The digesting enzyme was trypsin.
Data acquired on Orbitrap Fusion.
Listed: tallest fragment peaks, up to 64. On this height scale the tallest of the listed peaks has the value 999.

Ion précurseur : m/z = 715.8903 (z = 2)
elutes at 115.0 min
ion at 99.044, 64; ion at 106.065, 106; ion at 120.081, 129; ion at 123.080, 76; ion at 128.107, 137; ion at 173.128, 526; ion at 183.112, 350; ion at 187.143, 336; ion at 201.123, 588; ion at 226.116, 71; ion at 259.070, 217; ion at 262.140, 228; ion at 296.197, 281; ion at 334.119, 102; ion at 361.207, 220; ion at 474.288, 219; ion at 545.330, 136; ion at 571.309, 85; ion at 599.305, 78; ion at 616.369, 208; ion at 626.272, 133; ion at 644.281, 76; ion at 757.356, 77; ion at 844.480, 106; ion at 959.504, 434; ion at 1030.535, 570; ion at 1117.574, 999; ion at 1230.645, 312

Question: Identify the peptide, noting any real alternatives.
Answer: {"VTLSADDLAALVDK": "99%"}

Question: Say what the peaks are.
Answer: [(173.13, "a2"), (183.11, "b2-18"), (201.12, "b2"), (262.14, "y2"), (296.20, "b3-18"), (361.21, "y3"), (474.29, "y4"), (545.33, "y5"), (616.37, "y6"), (844.48, "y8"), (959.50, "y9"), (1030.54, "y10"), (1117.57, "y11"), (1230.65, "y12")]

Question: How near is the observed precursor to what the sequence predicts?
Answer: A theoretical m/z of 715.8905 puts the error at -0.3 ppm.